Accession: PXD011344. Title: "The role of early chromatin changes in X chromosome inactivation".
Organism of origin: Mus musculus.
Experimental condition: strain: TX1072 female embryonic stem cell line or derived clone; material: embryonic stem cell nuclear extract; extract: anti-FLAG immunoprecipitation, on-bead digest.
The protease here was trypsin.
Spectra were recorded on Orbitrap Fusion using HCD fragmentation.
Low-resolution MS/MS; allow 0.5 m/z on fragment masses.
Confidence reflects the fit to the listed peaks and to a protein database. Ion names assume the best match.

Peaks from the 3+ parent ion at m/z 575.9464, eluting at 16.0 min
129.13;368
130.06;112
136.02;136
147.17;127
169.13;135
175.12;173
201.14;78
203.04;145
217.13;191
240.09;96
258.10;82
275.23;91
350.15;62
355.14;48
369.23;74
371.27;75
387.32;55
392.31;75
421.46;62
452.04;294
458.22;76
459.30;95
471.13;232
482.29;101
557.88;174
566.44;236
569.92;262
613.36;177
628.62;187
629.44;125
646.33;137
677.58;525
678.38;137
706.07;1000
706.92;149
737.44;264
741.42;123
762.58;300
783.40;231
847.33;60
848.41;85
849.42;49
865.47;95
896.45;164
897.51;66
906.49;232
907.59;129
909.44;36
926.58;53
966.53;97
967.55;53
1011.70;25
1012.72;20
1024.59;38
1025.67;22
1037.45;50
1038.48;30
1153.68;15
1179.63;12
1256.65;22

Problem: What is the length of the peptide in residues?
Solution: Number of residues: 15.

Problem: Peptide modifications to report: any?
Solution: The answer is no.

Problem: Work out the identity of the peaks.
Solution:
175.12 y1
203.04 b2
355.14 b4-H2O
392.31 y6++
452.04 y11+++
471.13 y12+++
569.92 parent-H2O+++
628.62 y10++
646.33 y5
677.58 y11++
706.07 y12++
762.58 y13++
783.40 y6
896.45 y7
897.51 y7 iso1
1024.59 y8
1025.67 y8 iso1
1153.68 y9
1256.65 y10

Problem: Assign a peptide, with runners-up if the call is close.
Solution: SDLGPCEKIHDENLR (0.99)

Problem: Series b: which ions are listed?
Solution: b2.

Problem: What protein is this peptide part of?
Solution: Luc7-like protein 3 (Luc7l3, Q5SUF2), residues 53 to 67.

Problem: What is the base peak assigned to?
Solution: The peak at m/z 706.07 is y12++: the last 12 residues (GPCEKIHDENLR), charge 2+.